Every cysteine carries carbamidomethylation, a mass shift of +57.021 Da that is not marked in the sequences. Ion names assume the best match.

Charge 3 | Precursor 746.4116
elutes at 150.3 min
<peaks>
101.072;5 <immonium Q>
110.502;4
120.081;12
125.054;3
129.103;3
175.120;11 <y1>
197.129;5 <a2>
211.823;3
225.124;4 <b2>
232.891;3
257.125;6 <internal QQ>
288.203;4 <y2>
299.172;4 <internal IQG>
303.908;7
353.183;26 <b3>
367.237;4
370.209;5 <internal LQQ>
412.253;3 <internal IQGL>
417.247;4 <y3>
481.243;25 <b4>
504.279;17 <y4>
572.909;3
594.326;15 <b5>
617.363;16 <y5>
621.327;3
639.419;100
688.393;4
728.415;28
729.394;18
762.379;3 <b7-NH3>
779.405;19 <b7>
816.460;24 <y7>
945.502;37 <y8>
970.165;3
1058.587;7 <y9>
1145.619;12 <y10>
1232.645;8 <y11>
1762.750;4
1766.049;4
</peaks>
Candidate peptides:
  [Gln->pyro-Glu]-QLQQIQGLISSIEAQLSELR (confidence 0.99)
Modified residues: cyclisation to pyroglutamate on the N-terminus | Error: +3.0 ppm | Bond coverage: 15 of 19 | From protein: Keratin, type I cytoskeletal 13 (KRT13, P13646) | Protein positions: 359-378 | Organism: Homo sapiens | Neutral mass: 2236.213 Da

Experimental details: The biological material was derived from Homo sapiens. Recorded for this sample: material: stimulated saliva; extract: LysC and trypsin digest; method: nano-LC C18 reversed phase, Q Exactive HF, top12 DDA HCD. How were the ions fragmented? By HCD.